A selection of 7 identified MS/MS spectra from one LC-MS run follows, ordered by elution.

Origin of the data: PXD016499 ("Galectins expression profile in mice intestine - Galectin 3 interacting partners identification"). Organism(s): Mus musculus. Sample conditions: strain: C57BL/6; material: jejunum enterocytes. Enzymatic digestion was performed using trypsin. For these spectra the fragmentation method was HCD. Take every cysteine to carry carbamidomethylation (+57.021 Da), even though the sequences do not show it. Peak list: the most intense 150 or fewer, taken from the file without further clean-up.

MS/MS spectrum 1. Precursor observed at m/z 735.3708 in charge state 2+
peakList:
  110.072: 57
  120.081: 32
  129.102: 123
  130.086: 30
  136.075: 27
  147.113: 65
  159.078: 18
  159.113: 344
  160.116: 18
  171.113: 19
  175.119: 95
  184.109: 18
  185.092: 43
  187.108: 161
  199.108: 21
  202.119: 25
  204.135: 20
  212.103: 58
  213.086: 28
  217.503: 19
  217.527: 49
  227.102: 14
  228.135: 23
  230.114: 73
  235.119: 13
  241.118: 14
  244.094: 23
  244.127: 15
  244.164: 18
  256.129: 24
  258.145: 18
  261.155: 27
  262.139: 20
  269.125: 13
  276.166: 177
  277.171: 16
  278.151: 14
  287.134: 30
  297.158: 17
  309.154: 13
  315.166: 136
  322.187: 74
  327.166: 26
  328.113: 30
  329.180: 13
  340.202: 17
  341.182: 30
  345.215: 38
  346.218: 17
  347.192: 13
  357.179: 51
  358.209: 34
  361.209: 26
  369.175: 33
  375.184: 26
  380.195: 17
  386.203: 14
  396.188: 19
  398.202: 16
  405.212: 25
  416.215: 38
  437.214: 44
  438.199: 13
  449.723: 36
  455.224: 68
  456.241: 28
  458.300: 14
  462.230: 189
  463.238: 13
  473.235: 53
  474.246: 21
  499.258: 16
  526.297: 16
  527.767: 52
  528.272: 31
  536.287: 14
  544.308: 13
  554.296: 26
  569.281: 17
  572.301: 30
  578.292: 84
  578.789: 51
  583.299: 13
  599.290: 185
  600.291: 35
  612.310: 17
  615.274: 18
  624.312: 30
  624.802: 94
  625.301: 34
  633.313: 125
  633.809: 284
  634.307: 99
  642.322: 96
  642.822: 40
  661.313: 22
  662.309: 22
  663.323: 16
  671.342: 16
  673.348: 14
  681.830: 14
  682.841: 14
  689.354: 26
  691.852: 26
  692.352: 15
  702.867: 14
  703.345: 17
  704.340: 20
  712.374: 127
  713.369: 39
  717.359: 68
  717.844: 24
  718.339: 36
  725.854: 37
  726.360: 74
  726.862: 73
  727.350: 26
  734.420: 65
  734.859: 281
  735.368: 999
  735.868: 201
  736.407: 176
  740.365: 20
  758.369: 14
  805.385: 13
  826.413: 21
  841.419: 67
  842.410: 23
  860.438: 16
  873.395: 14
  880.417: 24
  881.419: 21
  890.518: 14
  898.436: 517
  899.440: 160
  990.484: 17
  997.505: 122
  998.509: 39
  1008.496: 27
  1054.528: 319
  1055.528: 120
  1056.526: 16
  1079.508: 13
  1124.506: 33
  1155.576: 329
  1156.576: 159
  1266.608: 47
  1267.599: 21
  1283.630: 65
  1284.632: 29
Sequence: SVQTGVGELHGETR [0.99]
Protein's organism: Mus musculus
Ions assigned:
110.07  imm(H)
159.08  int(TG)
159.11  a2
160.12  a2 13C
175.12  y1
187.11  b2
202.12  int(QT-CO)
212.10  int(QT-H2O)
228.14  int(VQ)
230.11  int(QT)
258.15  int(TGV)
269.13  int(QTG-H2O)
276.17  y2
277.17  y2 13C
287.13  int(QTG)
297.16  b3-H2O
315.17  b3
329.18  int(VQT)
380.20  int(ELH)
386.20  int(VQTG)
398.20  b4-H2O
405.21  y3
416.22  b4
437.21  int(GELH)
449.72  y8++
455.22  b5-H2O
462.23  y4
463.24  y4 13C
473.24  b5
499.26  y9++
527.77  y10++
528.27  y10++ 13C
544.31  a6
554.30  b6-H2O
569.28  y11-H2O++
572.30  b6
578.29  y11++
578.79  y11++ 13C
599.29  y5
600.29  y5 13C
633.31  y12-H2O++
633.81  y12-NH3++
634.31  y12-NH3++ 13C
642.32  y12++
642.82  y12++ 13C
691.85  y13++
692.35  y13++ 13C
712.37  y6
726.36  p-H2O++
726.86  p-H2O++ 13C
735.37  p++
735.87  p++ 13C
758.37  b8
841.42  y7
898.44  y8
899.44  y8 13C
997.51  y9
998.51  y9 13C
1054.53  y10
1055.53  y10 13C
1056.53  y10 13C2
1155.58  y11
1156.58  y11 13C
1266.61  y12-NH3
1283.63  y12
1284.63  y12 13C

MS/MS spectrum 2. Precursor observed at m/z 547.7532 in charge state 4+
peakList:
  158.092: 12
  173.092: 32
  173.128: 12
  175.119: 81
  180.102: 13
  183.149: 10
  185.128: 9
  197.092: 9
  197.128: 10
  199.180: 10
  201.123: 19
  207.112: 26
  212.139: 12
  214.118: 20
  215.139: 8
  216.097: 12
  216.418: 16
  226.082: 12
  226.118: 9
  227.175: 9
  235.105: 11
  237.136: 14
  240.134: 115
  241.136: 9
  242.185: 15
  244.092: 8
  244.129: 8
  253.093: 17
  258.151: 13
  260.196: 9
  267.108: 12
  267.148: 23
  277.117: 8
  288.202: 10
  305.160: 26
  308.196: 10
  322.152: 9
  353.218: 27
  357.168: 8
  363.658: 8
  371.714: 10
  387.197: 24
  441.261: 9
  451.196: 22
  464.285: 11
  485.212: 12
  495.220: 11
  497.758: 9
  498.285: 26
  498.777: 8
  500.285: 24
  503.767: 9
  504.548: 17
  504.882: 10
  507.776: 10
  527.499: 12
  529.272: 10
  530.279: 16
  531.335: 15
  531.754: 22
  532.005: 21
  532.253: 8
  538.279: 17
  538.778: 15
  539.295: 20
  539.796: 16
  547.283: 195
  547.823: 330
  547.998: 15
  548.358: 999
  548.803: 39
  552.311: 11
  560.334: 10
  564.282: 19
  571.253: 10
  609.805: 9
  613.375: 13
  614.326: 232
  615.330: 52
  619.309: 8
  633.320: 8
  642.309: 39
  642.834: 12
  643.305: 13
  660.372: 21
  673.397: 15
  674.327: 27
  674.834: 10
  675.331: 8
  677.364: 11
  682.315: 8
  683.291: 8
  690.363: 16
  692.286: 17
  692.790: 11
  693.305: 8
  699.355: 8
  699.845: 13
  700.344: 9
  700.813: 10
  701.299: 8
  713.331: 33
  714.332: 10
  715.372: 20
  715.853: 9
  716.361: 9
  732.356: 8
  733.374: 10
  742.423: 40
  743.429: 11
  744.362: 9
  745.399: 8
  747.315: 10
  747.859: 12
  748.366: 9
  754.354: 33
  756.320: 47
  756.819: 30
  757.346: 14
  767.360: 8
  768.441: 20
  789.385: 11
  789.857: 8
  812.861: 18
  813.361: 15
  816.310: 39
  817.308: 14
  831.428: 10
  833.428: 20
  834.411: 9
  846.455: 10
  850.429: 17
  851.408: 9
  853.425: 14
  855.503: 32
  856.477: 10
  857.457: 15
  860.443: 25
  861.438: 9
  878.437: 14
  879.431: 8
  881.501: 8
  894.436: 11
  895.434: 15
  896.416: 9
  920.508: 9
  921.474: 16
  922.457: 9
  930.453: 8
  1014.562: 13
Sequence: HDKTEDDADREAQLLEM[Oxidation]R [0.90]
Protein's organism: Mus musculus
Ions assigned:
158.09  y1-NH3
175.12  y1
253.09  b2
322.15  y2
363.66  b6++
387.20  y3-CH4SO
451.20  y3
500.29  y4-CH4SO
504.55  b13+++
504.88  b13+++ 13C
531.75  p-CH4SO++++
532.01  p-CH4SO++++ 13C
532.25  p-CH4SO++++ 13C2
564.28  y4
677.36  y5
683.29  b12-H2O++
692.29  b12++
692.79  b12++ 13C
747.32  b13-H2O++
756.32  b13++
756.82  b13++ 13C
812.86  b14++
813.36  b14++ 13C

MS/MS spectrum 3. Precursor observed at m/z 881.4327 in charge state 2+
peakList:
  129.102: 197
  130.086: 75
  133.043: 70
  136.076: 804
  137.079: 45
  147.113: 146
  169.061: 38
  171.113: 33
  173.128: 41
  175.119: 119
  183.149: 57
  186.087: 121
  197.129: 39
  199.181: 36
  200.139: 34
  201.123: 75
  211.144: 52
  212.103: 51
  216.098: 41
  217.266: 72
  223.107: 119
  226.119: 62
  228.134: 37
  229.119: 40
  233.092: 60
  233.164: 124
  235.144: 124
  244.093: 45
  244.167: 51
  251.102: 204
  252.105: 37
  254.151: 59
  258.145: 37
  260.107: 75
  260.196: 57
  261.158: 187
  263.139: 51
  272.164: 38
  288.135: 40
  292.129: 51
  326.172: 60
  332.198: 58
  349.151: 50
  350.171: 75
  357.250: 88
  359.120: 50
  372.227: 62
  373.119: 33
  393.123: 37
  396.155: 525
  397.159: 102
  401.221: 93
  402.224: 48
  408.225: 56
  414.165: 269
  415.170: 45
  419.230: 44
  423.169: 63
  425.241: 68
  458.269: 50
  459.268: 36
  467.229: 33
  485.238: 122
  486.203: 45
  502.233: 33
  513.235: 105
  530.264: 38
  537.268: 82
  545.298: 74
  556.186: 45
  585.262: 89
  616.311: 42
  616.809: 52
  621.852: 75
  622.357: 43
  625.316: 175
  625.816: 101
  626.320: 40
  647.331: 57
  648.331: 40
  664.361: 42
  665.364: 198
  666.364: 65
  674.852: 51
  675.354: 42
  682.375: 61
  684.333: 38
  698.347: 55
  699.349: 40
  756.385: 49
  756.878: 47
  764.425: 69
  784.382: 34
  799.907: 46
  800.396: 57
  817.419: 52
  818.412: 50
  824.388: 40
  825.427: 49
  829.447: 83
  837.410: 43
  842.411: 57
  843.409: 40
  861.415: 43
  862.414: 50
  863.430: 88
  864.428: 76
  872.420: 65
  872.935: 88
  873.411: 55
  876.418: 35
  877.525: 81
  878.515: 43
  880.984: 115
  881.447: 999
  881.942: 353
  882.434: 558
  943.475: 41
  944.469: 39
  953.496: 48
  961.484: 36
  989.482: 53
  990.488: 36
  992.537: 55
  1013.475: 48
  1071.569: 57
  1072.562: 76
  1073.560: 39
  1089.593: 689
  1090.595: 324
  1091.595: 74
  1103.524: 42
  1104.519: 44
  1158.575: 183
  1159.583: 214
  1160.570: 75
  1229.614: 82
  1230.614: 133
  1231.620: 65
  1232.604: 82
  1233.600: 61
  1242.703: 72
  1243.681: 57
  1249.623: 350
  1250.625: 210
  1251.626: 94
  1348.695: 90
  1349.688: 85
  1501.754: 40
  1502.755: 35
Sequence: YSYVCPDLVKEFNK [0.99]
Protein's organism: Mus musculus
Ions assigned:
129.10  y1-H2O
130.09  y1-NH3
133.04  imm(C(cam))
136.08  imm(Y)
137.08  imm(Y) 13C
147.11  y1
201.12  int(DL-CO)
223.11  a2
229.12  int(DL)
233.09  b2-H2O
235.14  int(YV-CO)
251.10  b2
252.11  b2 13C
258.15  int(KE)
260.11  int(VC)
261.16  y2
263.14  int(YV)
326.17  int(PDL)
350.17  int(SYV)
373.12  int(CPD)
396.16  b3-H2O
397.16  b3-H2O 13C
408.23  y3
414.17  b3
415.17  b3 13C
423.17  int(YVC)
425.24  int(PDLV)
485.24  a4
486.20  int(CPDL)
513.24  b4
537.27  y4
545.30  y9++
616.31  y10-H2O++
616.81  y10-NH3++
625.32  y10++
625.82  y10++ 13C
626.32  y10++ 13C2
665.36  y5
666.36  y5 13C
674.85  y11++
675.35  y11++ 13C
682.38  int(PDLVKE)
756.39  y12++
764.43  y6
799.91  y13++
872.42  p-H2O++
877.53  y7
992.54  y8
1072.56  y9-NH3
1073.56  y9-NH3 13C
1089.59  y9
1090.60  y9 13C
1091.60  y9 13C2
1232.60  y10-NH3
1233.60  y10-NH3 13C
1249.62  y10
1250.63  y10 13C
1251.63  y10 13C2
1348.70  y11
1349.69  y11 13C

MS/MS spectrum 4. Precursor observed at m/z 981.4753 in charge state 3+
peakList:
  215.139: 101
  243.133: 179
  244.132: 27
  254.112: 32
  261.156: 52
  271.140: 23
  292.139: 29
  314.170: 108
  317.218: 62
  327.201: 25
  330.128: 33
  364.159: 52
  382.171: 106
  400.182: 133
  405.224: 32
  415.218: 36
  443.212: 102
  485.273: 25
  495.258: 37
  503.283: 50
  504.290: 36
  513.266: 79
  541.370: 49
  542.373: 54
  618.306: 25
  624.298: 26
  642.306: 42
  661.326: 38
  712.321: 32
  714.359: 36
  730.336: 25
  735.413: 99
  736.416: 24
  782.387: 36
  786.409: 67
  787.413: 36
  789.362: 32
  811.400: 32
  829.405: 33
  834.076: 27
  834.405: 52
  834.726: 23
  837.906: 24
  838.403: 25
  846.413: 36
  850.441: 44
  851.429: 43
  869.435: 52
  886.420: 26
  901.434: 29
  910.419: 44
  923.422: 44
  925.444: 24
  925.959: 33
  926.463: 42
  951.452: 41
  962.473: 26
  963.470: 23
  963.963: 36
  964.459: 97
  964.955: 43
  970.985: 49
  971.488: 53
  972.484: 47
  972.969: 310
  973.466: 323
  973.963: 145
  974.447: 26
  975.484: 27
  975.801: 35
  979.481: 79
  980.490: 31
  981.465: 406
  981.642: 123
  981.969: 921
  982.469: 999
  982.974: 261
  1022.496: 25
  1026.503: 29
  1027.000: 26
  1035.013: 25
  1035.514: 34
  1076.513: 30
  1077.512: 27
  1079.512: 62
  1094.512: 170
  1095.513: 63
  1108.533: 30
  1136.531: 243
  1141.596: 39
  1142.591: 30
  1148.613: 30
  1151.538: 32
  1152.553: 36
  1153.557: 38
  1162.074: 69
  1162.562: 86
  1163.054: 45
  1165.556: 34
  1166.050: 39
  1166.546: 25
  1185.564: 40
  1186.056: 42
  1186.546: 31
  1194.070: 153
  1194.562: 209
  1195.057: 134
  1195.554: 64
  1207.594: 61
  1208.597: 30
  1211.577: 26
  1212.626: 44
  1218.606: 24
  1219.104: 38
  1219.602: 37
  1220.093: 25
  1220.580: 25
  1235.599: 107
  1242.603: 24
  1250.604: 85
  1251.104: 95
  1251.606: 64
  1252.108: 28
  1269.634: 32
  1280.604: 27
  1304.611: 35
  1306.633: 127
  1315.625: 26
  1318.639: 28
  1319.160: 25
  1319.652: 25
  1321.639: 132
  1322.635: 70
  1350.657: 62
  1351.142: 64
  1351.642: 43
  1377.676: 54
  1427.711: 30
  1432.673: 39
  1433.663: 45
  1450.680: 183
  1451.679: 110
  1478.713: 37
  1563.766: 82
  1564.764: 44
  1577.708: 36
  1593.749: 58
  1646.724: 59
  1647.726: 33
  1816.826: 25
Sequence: LEAELGNM[Oxidation]QGLVEDFKNKYEDEINK [0.99]
Protein's organism: Mus musculus
Ions assigned:
215.14  a2
243.13  b2
244.13  y2-NH3
261.16  y2
314.17  b3
330.13  int(EAE)
415.22  a4
443.21  b4
485.27  y4-H2O
503.28  y4
618.31  y5
714.36  y11++
730.34  y6-NH3
910.42  y7
962.47  y16-NH3++
970.99  y16++
971.49  y16++ 13C
975.48  p-H2O+++
975.80  p-NH3+++
1026.50  y17-NH3++
1027.00  y17-NH3++ 13C
1035.01  y17++
1035.51  y17++ 13C
1108.53  y18++
1152.55  y9
1153.56  y9 13C
1165.56  y19++
1166.05  y19++ 13C
1166.55  y19++ 13C2
1185.56  y20-NH3++
1186.06  y20-NH3++ 13C
1194.07  y20++
1194.56  y20++ 13C
1195.06  y20++ 13C2
1195.55  y20++ 13C3
1211.58  b21-H2O++
1218.61  y21-CH4SO++
1219.10  y21-CH4SO++ 13C
1219.60  y21-CH4SO++ 13C2
1220.09  y21-CH4SO++ 13C3
1250.60  y21++
1251.10  y21++ 13C
1251.61  y21++ 13C2
1252.11  y21++ 13C3
1306.63  y22-NH3++
1318.64  y23-CH4SO++
1350.66  y23++
1427.71  y11
Apparently also in the isolation window: GPHLVQSDGTVPFWAHAGNAIPSADQIR [z=3] - b3 292.14, b4 405.22, b5 504.29, y7 786.41, b8 834.41, y11 1141.60, y12 1212.63

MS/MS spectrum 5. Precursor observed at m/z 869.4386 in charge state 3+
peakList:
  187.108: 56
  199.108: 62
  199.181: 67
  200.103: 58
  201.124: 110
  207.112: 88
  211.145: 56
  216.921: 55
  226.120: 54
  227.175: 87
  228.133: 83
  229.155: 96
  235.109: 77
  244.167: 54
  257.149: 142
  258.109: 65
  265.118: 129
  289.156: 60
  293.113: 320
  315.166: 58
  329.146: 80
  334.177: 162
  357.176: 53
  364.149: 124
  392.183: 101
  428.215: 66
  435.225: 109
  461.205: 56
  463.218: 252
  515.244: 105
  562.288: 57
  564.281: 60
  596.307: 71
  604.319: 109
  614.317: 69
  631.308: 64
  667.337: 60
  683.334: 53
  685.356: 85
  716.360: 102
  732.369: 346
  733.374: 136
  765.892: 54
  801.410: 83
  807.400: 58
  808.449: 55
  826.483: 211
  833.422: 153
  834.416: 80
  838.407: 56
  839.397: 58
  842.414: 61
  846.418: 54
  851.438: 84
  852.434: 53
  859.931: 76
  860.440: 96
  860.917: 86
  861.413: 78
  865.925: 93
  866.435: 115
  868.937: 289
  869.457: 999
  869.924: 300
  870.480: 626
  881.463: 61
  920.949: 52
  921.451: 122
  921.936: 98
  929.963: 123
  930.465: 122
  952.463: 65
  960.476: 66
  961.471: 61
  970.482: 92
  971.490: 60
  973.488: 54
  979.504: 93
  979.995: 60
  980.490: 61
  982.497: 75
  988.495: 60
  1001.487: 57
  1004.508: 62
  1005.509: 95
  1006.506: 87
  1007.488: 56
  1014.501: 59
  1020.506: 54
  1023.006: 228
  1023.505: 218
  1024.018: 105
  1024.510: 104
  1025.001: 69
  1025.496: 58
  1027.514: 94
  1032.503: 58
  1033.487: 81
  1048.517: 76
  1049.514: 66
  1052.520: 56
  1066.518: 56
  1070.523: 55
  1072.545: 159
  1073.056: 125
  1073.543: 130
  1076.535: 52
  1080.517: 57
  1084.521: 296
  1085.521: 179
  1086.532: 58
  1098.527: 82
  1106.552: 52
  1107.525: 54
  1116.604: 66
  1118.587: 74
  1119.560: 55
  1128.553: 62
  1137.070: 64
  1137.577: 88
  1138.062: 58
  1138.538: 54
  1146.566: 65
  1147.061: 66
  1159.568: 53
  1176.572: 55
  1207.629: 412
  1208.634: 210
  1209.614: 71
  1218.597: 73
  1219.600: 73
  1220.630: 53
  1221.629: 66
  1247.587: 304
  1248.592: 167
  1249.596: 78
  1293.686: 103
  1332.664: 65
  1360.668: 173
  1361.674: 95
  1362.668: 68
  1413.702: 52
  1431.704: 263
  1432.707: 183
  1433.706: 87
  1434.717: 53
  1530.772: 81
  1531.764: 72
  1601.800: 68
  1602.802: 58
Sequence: VAYEVSVQEAVALYGGHTPAGMQTK [0.99]
Protein's organism: Mus musculus
Ions assigned:
187.11  int(VS)
199.11  int(TP)
207.11  int(AY-CO)
226.12  int(PAG)
228.13  int(VQ)
235.11  int(AY)
258.11  int(QE)
265.12  int(YE-CO)
293.11  int(YE)
315.17  int(SVQ)
329.15  int(QEA)
334.18  b3
357.18  int(VQE)
364.15  int(AYE)
392.18  int(YEV)
428.22  int(VQEA)
435.23  a4
463.22  b4
562.29  b5
564.28  y5
631.31  b6-H2O
716.36  y14++
732.37  y7
733.37  y7 13C
765.89  y15++
801.41  y16++
833.42  y8
865.93  y17++
920.95  y18-H2O++
921.45  y18-NH3++
929.96  y18++
930.47  y18++ 13C
952.46  y9-H2O
970.48  y9
971.49  y9 13C
979.50  y19++
1014.50  y20-NH3++
1023.01  y20++
1023.51  y20++ 13C
1027.51  y10
1066.52  y11-H2O
1072.55  y21++
1073.06  y21++ 13C
1076.54  b10
1084.52  y11
1085.52  y11 13C
1086.53  y11 13C2
1107.53  b22-NH3++
1128.55  y22-NH3++
1137.07  y22++
1137.58  y22++ 13C
1218.60  y23++
1247.59  y12
1248.59  y12 13C
1249.60  y12 13C2
1360.67  y13
1361.67  y13 13C
1362.67  y13 13C2
1413.70  y14-H2O
1431.70  y14
1432.71  y14 13C
1433.71  y14 13C2
1434.72  y14 13C3
1530.77  y15
1531.76  y15 13C
1601.80  y16
1602.80  y16 13C

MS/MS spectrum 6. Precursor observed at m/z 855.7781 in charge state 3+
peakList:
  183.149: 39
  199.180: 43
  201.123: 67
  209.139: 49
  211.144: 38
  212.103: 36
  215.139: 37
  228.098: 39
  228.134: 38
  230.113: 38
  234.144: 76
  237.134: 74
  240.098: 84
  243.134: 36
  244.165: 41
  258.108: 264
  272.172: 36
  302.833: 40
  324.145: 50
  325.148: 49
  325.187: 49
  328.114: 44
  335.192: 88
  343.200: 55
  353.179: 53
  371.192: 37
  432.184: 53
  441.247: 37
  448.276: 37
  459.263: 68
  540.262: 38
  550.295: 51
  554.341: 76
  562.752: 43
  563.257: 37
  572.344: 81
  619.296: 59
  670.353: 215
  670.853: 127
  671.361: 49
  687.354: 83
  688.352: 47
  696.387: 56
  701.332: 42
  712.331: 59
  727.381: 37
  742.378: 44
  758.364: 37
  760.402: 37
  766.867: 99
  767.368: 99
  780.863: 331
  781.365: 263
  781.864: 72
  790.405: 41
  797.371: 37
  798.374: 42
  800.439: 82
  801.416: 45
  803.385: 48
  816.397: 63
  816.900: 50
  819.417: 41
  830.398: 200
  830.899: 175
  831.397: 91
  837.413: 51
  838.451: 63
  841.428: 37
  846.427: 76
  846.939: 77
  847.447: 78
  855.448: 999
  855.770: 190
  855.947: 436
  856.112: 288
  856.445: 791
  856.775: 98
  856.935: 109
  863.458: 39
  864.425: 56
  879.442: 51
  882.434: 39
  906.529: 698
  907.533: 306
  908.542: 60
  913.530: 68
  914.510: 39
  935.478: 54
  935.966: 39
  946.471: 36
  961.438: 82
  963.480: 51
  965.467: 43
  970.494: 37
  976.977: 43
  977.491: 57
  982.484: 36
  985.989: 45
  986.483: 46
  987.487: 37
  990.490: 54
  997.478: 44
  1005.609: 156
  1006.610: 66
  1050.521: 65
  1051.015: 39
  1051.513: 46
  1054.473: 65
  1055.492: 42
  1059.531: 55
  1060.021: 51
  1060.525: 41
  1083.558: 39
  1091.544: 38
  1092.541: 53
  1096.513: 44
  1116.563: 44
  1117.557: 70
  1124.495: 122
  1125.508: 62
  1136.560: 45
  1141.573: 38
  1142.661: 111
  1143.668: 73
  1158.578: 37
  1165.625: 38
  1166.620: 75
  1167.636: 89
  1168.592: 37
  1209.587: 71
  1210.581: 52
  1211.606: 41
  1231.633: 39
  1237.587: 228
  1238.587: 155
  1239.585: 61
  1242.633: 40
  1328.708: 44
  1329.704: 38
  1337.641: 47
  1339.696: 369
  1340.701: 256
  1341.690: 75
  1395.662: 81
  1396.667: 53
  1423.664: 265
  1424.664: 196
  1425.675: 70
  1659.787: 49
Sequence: GSERFPETGYLWHVPLTFITSK [0.99]
Protein's organism: Mus musculus
Ions assigned:
234.14  y2
335.19  y3
448.28  y4
459.26  int(PLTF)
562.75  b10++
563.26  b10++ 13C
572.34  int(PLTFI)
619.30  b11++
696.39  y6
712.33  b12++
780.86  b13++
781.37  b13++ 13C
781.86  b13++ 13C2
830.40  b14++
830.90  b14++ 13C
831.40  b14++ 13C2
855.77  p+++
856.11  p+++ 13C
856.45  p+++ 13C2
856.78  p+++ 13C3
906.53  y8
907.53  y8 13C
908.54  y8 13C2
935.48  b16++
961.44  b9
976.98  b17-H2O++
977.49  b17-NH3++
985.99  b17++
986.48  b17++ 13C
1005.61  y9
1006.61  y9 13C
1050.52  b18-H2O++
1051.02  b18-H2O++ 13C
1051.51  b18-H2O++ 13C2
1059.53  b18++
1124.50  b10
1125.51  b10 13C
1142.66  y10
1143.67  y10 13C
1209.59  a11
1210.58  a11 13C
1237.59  b11
1238.59  b11 13C
1239.59  b11 13C2
1395.66  a12
1396.67  a12 13C
1423.66  b12
1424.66  b12 13C
1425.68  b12 13C2
1659.79  b14

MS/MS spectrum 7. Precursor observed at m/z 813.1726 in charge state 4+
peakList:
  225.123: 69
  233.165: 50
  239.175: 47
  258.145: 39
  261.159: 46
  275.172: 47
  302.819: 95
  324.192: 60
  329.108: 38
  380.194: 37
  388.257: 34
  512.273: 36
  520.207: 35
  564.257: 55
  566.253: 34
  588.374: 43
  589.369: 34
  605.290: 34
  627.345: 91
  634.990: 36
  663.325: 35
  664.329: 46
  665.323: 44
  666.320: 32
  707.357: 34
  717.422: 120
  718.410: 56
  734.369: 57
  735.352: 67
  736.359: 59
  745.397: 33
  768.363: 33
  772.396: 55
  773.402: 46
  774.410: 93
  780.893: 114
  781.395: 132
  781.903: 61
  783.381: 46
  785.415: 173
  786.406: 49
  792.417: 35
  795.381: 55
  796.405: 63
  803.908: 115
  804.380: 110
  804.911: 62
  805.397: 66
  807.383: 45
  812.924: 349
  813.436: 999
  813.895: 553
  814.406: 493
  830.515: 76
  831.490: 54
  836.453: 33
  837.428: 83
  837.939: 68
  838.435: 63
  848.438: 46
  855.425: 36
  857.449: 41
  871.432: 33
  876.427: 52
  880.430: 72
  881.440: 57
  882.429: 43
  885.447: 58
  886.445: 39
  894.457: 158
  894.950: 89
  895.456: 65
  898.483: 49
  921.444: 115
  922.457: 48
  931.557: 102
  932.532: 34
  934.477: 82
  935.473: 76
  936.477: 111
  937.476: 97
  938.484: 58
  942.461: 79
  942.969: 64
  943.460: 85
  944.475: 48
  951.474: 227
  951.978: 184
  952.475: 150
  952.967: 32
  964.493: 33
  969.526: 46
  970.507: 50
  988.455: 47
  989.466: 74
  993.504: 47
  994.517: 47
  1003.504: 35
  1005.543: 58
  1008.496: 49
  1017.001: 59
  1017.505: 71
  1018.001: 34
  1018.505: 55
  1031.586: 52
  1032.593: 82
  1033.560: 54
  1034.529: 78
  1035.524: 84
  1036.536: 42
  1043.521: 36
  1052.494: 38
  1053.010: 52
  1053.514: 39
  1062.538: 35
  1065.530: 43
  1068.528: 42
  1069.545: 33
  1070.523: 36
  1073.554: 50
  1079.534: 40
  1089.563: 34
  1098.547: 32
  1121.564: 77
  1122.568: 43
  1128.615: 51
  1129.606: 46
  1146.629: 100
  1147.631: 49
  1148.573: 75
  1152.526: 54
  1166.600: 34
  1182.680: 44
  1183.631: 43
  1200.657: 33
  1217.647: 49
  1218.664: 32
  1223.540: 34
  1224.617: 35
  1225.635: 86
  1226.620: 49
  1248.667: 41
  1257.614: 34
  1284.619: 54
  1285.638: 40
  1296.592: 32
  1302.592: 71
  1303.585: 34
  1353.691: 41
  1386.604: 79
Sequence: EIHLQIGQVHEEFINNMANTTIESLIQK [0.99]
Protein's organism: Mus musculus
Ions assigned:
225.12  b2-H2O
258.15  y2-NH3
275.17  y2
380.19  b3
388.26  y3
588.37  y5
707.36  b12++
717.42  y6
772.40  b13-NH3++
774.41  b7-NH3
780.89  b13++
781.40  b13++ 13C
781.90  b13++ 13C2
807.38  b21+++
836.45  y15-H2O++
837.43  b14++
885.45  b15-H2O++
894.46  b15++
931.56  y8
942.46  b16-H2O++
942.97  b16-H2O++ 13C
951.47  b16++
951.98  b16++ 13C
952.48  b16++ 13C2
1008.50  b17-NH3++
1017.00  b17++
1017.51  b17++ 13C
1018.00  b17++ 13C2
1018.51  b17++ 13C3
1032.59  y9
1043.52  b18-H2O++
1128.62  y10-H2O
1146.63  y10
1147.63  y10 13C
1200.66  y11-NH3